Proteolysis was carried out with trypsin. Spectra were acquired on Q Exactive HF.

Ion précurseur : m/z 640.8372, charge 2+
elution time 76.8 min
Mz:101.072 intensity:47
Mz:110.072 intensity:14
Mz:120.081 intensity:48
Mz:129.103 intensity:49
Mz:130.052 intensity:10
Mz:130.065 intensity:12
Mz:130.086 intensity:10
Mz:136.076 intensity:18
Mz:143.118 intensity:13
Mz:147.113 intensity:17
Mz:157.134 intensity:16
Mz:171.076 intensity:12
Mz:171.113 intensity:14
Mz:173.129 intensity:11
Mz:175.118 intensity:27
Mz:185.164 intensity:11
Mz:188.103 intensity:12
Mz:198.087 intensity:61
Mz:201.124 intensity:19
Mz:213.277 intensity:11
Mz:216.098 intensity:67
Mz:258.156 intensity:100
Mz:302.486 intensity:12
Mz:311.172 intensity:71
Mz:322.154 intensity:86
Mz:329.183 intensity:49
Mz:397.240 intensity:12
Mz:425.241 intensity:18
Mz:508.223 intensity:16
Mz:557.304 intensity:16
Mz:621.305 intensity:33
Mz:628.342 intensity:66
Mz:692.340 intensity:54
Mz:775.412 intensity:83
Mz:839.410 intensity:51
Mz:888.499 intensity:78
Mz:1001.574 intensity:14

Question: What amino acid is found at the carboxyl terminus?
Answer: R, that is, arginine.

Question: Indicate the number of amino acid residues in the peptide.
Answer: Peptide length = 11 residues.

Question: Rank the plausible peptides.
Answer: QSILFAIADM(+15.99)R
Probability: 0.99

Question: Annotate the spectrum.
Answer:
m/z 175.12: y1
m/z 322.15: y2
m/z 508.22: y4
m/z 621.31: y5
m/z 692.34: y6
m/z 839.41: y7
m/z 216.10: b2
m/z 329.18: b3
m/z 258.16: y2-CH4SO
m/z 557.30: y5-CH4SO
m/z 628.34: y6-CH4SO
m/z 775.41: y7-CH4SO
m/z 888.50: y8-CH4SO
m/z 1001.57: y9-CH4SO
m/z 198.09: b2-H2O
m/z 311.17: b3-H2O
m/z 425.24: b4-NH3
m/z 101.07: a1
m/z 188.10: a2
m/z 173.13: internal SI-CO
m/z 201.12: internal SI
m/z 120.08: immonium F

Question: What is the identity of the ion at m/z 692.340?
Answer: Ion: y6. m/z: 692.340. Corresponds to the last 6 residues (AIADMR), charge 1+.

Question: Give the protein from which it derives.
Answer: Acyl-CoA dehydrogenase family protein (PWF71_15120, A0AAJ6AML4, Microbacterium maritypicum), residues 281 to 291; number of other genes with the same peptide: 3.